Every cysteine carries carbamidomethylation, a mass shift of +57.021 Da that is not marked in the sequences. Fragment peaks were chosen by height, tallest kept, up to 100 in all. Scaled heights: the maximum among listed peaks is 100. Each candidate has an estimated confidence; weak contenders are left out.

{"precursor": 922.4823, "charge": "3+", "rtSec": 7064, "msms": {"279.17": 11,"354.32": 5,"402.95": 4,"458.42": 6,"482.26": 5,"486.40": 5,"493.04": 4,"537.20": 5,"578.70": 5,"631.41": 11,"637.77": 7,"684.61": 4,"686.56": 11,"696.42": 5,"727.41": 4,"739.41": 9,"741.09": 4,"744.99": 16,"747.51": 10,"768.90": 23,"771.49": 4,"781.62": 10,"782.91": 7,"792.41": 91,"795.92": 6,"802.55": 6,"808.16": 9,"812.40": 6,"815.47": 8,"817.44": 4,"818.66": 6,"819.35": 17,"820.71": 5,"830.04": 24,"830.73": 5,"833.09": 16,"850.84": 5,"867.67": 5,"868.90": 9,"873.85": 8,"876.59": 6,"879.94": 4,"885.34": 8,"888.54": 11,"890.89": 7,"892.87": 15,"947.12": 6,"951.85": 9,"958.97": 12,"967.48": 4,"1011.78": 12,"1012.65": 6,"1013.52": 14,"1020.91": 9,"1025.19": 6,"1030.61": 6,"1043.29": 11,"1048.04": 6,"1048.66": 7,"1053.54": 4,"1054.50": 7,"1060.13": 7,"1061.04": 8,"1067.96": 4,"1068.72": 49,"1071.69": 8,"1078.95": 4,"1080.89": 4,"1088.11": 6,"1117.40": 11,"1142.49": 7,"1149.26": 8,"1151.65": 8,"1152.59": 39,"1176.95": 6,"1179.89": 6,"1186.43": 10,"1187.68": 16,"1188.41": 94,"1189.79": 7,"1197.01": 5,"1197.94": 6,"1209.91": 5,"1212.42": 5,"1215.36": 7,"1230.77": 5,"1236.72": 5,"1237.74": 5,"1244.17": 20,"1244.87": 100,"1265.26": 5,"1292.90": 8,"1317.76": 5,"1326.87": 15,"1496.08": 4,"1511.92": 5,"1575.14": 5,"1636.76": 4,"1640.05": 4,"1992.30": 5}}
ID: VLGILQDPAM[+15.9949]QAILGQARENPAALME (prob. 90%)
Elemental formula: C119H201N33O38S2 | Error: -0.0 ppm | Bond coverage: 11 of 25 | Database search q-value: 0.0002 | Species: Schizosaccharomyces pombe
What each peak is: 279.17 -> y2 | 631.41 -> y6 | 727.41 -> y7-H2O | 739.41 -> b7 | 768.90 -> b15^2 | 792.41 -> y15^2 | 833.09 -> b16^2 | 868.90 -> b17^2 | 1013.52 -> y9-NH3 | 1030.61 -> y9 | 1054.50 -> b10 | 1071.69 -> y20^2 | 1152.59 -> b22^2 | 1187.68 -> b23^2 | 1236.72 -> b12-NH3 | 1244.17 -> b24^2

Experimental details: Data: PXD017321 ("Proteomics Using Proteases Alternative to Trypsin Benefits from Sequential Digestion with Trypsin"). The sample material stems from Schizosaccharomyces pombe OY26. Experimental condition: strain: oy26; material: whole cell lysate; extract: in-gel digest with GluC. Cleaved with Glu-C. Which instrument and fragmentation? LTQ Orbitrap Elite and CID. Fragment masses are of low resolution, good to about 0.5 m/z.